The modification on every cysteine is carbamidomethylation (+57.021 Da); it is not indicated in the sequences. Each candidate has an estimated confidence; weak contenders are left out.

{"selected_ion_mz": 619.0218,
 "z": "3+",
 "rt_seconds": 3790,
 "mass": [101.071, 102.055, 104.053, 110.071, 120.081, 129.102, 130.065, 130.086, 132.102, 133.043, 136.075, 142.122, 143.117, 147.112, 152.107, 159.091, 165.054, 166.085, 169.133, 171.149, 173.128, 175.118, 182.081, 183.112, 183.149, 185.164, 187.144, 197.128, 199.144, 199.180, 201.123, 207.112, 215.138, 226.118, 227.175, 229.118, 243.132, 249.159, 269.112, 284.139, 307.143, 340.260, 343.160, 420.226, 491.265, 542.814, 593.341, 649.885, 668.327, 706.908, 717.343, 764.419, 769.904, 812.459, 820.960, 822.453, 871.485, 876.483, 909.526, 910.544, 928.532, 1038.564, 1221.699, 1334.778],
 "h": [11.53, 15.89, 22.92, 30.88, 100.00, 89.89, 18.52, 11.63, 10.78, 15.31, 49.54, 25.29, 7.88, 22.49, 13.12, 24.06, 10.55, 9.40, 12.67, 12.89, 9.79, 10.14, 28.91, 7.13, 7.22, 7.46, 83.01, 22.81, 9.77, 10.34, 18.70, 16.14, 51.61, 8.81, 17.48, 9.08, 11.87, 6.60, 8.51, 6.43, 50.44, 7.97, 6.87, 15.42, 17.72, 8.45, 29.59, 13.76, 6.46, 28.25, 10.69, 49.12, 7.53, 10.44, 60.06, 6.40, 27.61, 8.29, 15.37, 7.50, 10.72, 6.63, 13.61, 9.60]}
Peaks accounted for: y1 at 147.112, y2 at 307.143, y3 at 420.226, y4 at 491.265, y8 at 928.532, y9^2+ at 542.814, y10^2+ at 593.341, y11^2+ at 649.885, y12^2+ at 706.908, y13^2+ at 764.419, y14^2+ at 820.960, y15^2+ at 871.485, b2 at 215.138, y1-H2O at 129.102, y1-NH3 at 130.086, b2-H2O at 197.128, a2 at 187.144, int(LD-CO) at 201.123, int(PQ) at 226.118, int(LD) at 229.118, int(LDN) at 343.160, imm(Q) at 101.071, imm(C(cam)) at 133.043
Proposed peptide: LTLDNLTRPQLVALCK (secure, 99%)
Chemical formula: C81H143N23O24S; Precursor mass error: +2.1 ppm; Matched intensity: 51%; From protein: Mitochondrial proton/calcium exchanger protein (LETM1, O95202); Position in protein: 316-331; Protein's organism: Homo sapiens; Neutral mass: 1854.044 Da; Residues whose order the peaks leave open: P9-V12

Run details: Species of origin: Homo sapiens. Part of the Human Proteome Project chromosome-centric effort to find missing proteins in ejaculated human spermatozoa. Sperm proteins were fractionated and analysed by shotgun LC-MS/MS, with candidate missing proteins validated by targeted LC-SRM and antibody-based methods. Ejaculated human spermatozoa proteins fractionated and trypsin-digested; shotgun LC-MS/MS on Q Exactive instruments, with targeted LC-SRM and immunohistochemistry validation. Recorded for this sample: material: ejaculated spermatozoa. For these spectra the fragmentation method was HCD.